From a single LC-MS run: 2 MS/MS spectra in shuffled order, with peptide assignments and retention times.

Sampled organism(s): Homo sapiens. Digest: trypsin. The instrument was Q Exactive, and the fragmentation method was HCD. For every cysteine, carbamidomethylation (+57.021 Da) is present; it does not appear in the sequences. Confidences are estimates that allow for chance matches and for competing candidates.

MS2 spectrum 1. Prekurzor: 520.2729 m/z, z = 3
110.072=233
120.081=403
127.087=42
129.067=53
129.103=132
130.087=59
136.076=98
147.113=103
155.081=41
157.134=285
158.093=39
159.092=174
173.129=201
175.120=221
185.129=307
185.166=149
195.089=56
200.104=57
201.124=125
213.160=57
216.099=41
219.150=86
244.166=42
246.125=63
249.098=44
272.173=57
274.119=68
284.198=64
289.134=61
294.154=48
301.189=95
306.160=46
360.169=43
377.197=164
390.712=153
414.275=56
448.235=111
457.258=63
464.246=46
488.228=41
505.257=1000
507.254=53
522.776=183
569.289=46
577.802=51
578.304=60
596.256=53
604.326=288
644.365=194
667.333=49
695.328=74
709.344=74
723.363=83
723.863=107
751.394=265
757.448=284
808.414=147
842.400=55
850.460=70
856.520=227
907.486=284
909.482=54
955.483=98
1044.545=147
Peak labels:
y5 505.257
immonium F 120.081
y6 604.326
y9 907.486
y7 751.394
immonium H 110.072
y1 175.120
a2 173.129
y10²⁺ 522.776
immonium W 159.092
y3 377.197
b7 808.414
y10 1044.545
b2 201.124
y4 448.235
y13²⁺ M+1 723.863
b8 955.483
y13²⁺ 723.363
b6 709.344
y8 850.460
int SW 274.119
int SW-CO 246.125
y2-NH3 289.134
int GAA 200.104
int HG 195.089
int GA 129.067
y6-NH3²⁺ 294.154
y2 306.160
y3-NH3 360.169
y5-NH3 488.228
y1-NH3 158.093
Top candidate: LSWQHGVFVGAAMR
How sure: secure
Recorded at 46.3 min

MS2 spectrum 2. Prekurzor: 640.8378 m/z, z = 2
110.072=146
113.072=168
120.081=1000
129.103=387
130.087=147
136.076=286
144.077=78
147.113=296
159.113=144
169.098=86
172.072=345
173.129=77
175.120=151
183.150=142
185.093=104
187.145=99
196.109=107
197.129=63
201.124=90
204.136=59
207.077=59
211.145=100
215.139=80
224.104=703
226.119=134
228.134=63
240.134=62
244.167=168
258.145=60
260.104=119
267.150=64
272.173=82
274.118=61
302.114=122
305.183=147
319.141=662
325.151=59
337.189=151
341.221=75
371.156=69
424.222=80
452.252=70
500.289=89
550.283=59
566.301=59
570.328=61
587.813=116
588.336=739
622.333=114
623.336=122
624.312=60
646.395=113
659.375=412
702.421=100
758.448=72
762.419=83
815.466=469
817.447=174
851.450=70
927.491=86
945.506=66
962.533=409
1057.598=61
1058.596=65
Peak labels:
immonium F 120.081
y6 588.336
b3 319.141
y9 815.466
y7 659.375
y10 962.533
y1-H2O 129.103
b2 172.072
y1 147.113
y1-NH3 130.087
int APG 226.119
b3-NH3 302.114
int AP 169.098
a2 144.077
y8 758.448
y10-NH3 945.506
int GVA 228.134
y6-H2O 570.328
Top candidate: NGFFGVAPGTSVK
How sure: secure
Recorded at 45.9 min